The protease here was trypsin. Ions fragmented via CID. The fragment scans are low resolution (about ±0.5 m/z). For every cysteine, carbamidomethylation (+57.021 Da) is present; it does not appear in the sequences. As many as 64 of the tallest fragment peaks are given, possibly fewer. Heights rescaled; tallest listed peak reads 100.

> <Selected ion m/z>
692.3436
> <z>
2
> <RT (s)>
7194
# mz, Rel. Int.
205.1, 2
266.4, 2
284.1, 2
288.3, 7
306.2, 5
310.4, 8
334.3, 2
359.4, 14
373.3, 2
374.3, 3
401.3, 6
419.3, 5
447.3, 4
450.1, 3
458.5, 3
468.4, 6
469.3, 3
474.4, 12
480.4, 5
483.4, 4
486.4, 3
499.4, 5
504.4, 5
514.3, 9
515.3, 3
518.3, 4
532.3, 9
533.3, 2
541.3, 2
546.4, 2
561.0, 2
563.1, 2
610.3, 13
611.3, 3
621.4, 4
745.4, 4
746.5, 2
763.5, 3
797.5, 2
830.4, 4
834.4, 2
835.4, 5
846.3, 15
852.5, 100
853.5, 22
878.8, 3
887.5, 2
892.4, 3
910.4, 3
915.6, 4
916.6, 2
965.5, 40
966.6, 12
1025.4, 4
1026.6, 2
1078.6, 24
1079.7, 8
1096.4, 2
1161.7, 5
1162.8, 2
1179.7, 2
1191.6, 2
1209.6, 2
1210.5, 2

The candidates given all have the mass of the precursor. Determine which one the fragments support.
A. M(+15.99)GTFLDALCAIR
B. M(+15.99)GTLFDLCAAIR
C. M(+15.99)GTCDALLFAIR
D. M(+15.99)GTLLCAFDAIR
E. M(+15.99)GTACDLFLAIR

D
For the b and y ions, the match counts are 9 for A, 12 for B, 10 for C, 18 for D and 10 for E.

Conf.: almost certain, 99%
Fragment annotation:
mz,ion
359.4,y3
474.4,y4
621.4,y5
852.5,y7
965.5,y8
483.4,y8²⁺
1078.6,y9
1179.7,y10
205.1,b2
306.2,b3
419.3,b4
532.3,b5
763.5,b7
910.4,b8
1025.4,b9
1209.6,b11
834.4,y7-H2O
835.4,y7-NH3
1161.7,y10-H2O
401.3,b4-H2O
514.3,b5-H2O
745.4,b7-H2O
892.4,b8-H2O
1191.6,b11-H2O
504.4,a5
533.3,b5 13C
746.5,b7-H2O 13C
853.5,y7 13C
966.6,y8 13C
1079.7,y9 13C
1210.5,b11 13C